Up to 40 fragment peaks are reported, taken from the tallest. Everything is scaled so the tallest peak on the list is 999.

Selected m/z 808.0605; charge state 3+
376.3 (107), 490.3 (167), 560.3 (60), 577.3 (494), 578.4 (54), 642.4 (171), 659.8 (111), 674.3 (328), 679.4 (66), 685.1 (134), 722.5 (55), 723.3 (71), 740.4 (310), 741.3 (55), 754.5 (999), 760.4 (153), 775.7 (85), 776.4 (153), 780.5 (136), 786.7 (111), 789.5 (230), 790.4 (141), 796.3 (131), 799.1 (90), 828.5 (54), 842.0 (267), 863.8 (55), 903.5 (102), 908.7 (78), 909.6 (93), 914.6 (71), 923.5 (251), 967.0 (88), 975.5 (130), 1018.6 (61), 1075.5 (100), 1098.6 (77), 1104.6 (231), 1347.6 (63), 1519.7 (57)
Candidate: (+229.16)-VEAIM(+15.99)WENEGDYYSNK(+229.16)
How sure: 99%
Molecular formula: C102[13C]8H162N22[15N]2O35S
Intensity explained: 63%
Backbone bonds with an ion: 11 of 15
Protein: GTPase IMAP family member 6 (GIMAP6, Q6P9H5)
Species: Homo sapiens
Neutral mass: 2421.160 Da
Fragment annotation:
y3	577.3
b9++	674.3
y4	740.4
b12++	842.0
b13++	923.5
b7	1104.6
b5	789.5
b4	642.4
y2	490.3
b11++	760.4
b5 13C	790.4
b6	975.5
y9++	659.8
y1	376.3
y5	903.5
y7	1075.5
b14++	967.0
y4-NH3	723.3
b13-H2O++	914.6
b9	1347.6
y6	1018.6
y3-NH3	560.3
b11	1519.7
y4-H2O	722.5
y4 13C	741.3
y3 13C	578.4

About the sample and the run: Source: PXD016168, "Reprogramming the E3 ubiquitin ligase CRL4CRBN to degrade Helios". Derived from Homo sapiens. Conditions of this sample: run type: fraction series; strain: Jurkat; material: cells; health: T-cell acute lymphoblastic leukemia cell line; time: 4 hours; tmt channels: vehicle (DMSO) x3, ALV1 1 µM, ALV2 1 µM; fraction: 2. Enzymatic digestion was performed using trypsin. The fragmentation method was CID, and the measurements were made on Orbitrap Fusion Lumos. The fragment scans are low resolution (about ±0.5 m/z).